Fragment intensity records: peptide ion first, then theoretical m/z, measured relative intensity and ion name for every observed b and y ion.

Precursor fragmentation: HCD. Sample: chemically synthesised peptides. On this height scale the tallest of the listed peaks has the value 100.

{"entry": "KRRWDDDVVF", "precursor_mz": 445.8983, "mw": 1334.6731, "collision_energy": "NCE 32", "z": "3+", "mz_array": [166.086, 265.155, 371.709, 429.222, 486.736, 536.270, 585.804, 857.438, 972.465, 1071.533], "intensity_array": [28, 1, 4, 7, 100, 28, 12, 1, 1, 1], "assignment": ["y1", "y2", "b5²⁺", "b6²⁺", "b7²⁺", "b8²⁺", "b9²⁺", "b6", "b7", "b8"]}

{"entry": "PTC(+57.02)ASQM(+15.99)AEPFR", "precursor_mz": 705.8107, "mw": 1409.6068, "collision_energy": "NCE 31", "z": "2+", "mz_array": [175.119, 199.108, 322.187, 359.138, 419.240, 430.175, 548.283, 606.760, 619.320, 766.355, 894.414, 981.446, 1052.483, 1212.514, 1313.561], "intensity_array": [51, 67, 8, 32, 100, 26, 23, 19, 49, 35, 18, 52, 56, 40, 20], "assignment": ["y1", "b2", "y2", "b3", "y3", "b4", "y4", "y10²⁺", "y5", "y6", "y7", "y8", "y9", "y10", "y11"]}

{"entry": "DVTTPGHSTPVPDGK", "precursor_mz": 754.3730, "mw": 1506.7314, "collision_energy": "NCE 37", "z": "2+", "mz_array": [147.113, 204.134, 215.103, 316.150, 319.161, 416.214, 469.241, 546.278, 546.770, 612.335, 708.331, 713.383, 795.363, 800.415, 896.411, 937.474, 1091.548, 1092.532], "intensity_array": [8, 47, 29, 10, 27, 100, 5, 10, 5, 19, 4, 10, 4, 7, 7, 6, 19, 19], "assignment": ["y1", "y2", "b2", "b3", "y3", "y4", "y9²⁺", "y11²⁺", "b11²⁺", "y6", "b7", "y7", "b8", "y8", "b9", "y9", "y11", "b11"]}

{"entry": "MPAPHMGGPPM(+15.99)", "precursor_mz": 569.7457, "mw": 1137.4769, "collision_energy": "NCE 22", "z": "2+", "mz_array": [166.053, 229.101, 263.106, 300.138, 360.159, 390.170, 417.180, 420.181, 438.696, 455.699, 474.202, 487.223, 504.225, 534.249, 605.242, 665.290, 722.311, 742.301, 779.333, 839.354, 876.385, 910.391, 1007.444], "intensity_array": [67, 10, 44, 26, 41, 2, 8, 3, 31, 14, 13, 35, 100, 15, 12, 25, 8, 4, 39, 32, 38, 29, 40], "assignment": ["y1", "b2", "y2", "b3", "y3", "b8²⁺", "y4", "y8²⁺", "b9²⁺", "y9²⁺", "y5", "b10²⁺", "y10²⁺", "b5", "y6", "b6", "b7", "y7", "b8", "y8", "b9", "y9", "y10"]}

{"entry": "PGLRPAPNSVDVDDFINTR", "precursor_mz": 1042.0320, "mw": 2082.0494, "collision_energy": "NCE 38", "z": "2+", "mz_array": [155.081, 175.119, 268.166, 276.167, 390.210, 424.267, 503.294, 552.793, 592.357, 650.362, 659.841, 717.355, 765.389, 790.889, 880.416, 890.484, 979.484, 989.553, 1094.511, 1104.580, 1203.648, 1280.612, 1318.675, 1433.702, 1491.707, 1659.797], "intensity_array": [19, 23, 10, 5, 9, 40, 3, 18, 5, 100, 4, 16, 54, 4, 4, 4, 45, 4, 4, 54, 3, 3, 28, 36, 13, 19], "assignment": ["b2", "y1", "b3", "y2", "y3", "b4", "y4", "b11²⁺", "b6", "y5", "b13²⁺", "b14²⁺", "y6", "b15²⁺", "y7", "b9", "y8", "b10", "y9", "b11", "b12", "y11", "b13", "b14", "y13", "y15"]}

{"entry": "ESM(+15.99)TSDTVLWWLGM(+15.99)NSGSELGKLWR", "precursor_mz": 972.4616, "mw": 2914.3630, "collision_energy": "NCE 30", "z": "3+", "mz_array": [175.119, 364.117, 474.282, 659.399, 697.348, 725.859, 782.401, 875.441, 901.525, 968.480, 1025.022, 1045.579, 1074.557, 1125.080, 1132.611, 1246.654, 1276.634, 1450.711, 1563.795], "intensity_array": [40, 20, 35, 36, 20, 65, 60, 100, 18, 67, 47, 29, 33, 18, 22, 22, 25, 38, 33], "assignment": ["y1", "b3", "y3", "y5", "y12²⁺", "y13²⁺", "y14²⁺", "y15²⁺", "y7", "y16²⁺", "y17²⁺", "y9", "y18²⁺", "y19²⁺", "y10", "y11", "y22²⁺", "y13", "y14"]}